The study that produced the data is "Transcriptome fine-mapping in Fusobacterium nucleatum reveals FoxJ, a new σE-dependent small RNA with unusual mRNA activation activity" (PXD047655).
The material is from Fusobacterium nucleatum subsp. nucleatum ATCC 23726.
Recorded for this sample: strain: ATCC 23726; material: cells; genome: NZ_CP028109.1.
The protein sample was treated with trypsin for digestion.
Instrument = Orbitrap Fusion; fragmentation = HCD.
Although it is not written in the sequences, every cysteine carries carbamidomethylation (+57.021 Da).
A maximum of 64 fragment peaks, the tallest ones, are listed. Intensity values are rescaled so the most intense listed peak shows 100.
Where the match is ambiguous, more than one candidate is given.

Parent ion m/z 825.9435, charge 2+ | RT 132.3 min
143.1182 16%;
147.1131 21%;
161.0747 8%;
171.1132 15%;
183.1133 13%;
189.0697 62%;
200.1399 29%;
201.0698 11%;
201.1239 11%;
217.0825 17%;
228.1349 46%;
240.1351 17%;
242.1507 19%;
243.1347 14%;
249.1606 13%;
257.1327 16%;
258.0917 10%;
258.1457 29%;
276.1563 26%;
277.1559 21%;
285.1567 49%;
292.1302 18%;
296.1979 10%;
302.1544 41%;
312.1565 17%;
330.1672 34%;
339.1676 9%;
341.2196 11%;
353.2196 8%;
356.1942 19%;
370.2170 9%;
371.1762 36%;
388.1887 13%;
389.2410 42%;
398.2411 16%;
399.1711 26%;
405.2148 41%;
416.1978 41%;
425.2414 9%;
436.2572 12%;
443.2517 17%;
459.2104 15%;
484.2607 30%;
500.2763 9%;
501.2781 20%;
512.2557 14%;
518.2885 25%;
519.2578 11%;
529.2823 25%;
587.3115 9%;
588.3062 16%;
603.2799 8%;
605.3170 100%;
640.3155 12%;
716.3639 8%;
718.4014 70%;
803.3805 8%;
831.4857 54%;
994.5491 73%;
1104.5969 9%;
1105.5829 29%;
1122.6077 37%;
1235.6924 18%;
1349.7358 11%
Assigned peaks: 147.1131 y1+, 276.1563 y2+, 389.2410 y3+, 518.2885 y4+, 605.3170 y5+, 718.4014 y6+, 831.4857 y7+, 994.5491 y8+, 1122.6077 y9+, 1235.6924 y10+, 1349.7358 y11+, 189.0697 b2+, 302.1544 b3+, 416.1978 b4+, 529.2823 b5+, 258.1457 y2-H2O+, 500.2763 y4-H2O+, 587.3115 y5-H2O+, 1104.5969 y9-H2O+, 1105.5829 y9-NH3+, 399.1711 b4-NH3+, 512.2557 b5-NH3+, 640.3155 b6-NH3+, 803.3805 b7-NH3+, 161.0747 a2+, 143.1182 GL-CO internal, 171.1132 GL internal, 183.1133 IS-H2O internal, 200.1399 LN-CO internal, 201.1239 IS internal, 217.0825 SE internal, 228.1349 LN internal, 242.1507 LQ internal, 243.1347 EL internal, 249.1606 YI-CO internal, 277.1559 YI internal, 285.1567 GLN internal, 292.1302 QY internal, 312.1565 ISE-H2O internal, 330.1672 ISE internal, 341.2196 LNL internal, 356.1942 NLQ internal, 398.2411 GLNL internal, 405.2148 LQY internal, 443.2517 IISE internal, 459.2104 SELE internal, 519.2578 NLQY internal
Candidate peptides:
1. MGLNLQYIISELEK, firm
Elemental formula: C74H123N17O23S; Calculated mass: 1649.8698 Da; Explained intensity: 84%; Bond coverage: 12 of 13; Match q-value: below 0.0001; Source protein: Chaperone protein ClpB (clpB, Q8RHQ8); Protein positions: 53-66; Residues the ladder does not order: M1-G2